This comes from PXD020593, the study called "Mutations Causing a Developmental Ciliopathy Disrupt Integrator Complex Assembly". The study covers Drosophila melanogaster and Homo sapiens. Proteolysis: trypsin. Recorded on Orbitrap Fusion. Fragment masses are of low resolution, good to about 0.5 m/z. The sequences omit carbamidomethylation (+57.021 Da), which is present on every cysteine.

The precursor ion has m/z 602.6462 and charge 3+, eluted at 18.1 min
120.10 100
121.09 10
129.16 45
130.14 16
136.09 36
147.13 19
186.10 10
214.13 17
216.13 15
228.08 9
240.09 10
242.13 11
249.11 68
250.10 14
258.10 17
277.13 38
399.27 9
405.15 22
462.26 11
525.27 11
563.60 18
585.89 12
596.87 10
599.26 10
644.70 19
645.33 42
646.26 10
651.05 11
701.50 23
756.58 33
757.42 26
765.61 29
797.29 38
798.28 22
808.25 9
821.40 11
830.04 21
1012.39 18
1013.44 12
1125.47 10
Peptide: FEQIYLSKPTHWEK (0.99)
Modified residues: none
Calculated mass: 1804.9148 Da
Intensity explained: 71%
Cleavages seen: 10 of 13
Neutral mass: 1804.917 Da
Residues the ladder does not order: S7-K8, P9-T10, W12-E13
Peaks accounted for:
imm F	120.10
y(1)-H2O	129.16
imm Y	136.09
y(1)	147.13
a(2)	249.11
y(2)-H2O	258.10
b(2)	277.13
y(6)²⁺	399.27
b(3)	405.15
y(3)	462.26
y(9)²⁺	563.60
precursor-H2O³⁺	596.87
y(4)	599.26
y(10)²⁺	645.33
y(11)²⁺	701.50
y(12)²⁺	765.61
y(6)	797.29
y(6) isotope	798.28
y(13)²⁺	830.04
y(8)	1012.39
y(8) isotope	1013.44
y(9)	1125.47